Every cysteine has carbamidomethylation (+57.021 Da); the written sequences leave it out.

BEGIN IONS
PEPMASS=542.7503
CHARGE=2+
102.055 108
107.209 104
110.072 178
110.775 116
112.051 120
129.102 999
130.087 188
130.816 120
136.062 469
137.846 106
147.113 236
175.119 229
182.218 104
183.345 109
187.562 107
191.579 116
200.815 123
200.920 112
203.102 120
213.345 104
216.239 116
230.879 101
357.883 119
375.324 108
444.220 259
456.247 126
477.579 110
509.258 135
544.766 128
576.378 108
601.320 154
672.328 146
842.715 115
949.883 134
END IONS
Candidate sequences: none found
Observed mass: 1083.486 Da

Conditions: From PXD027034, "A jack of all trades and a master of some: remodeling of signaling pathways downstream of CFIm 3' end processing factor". Origin (species): Homo sapiens. Experimental condition: material: cultured cells (cell line). The mass spectrometer was Q Exactive HF.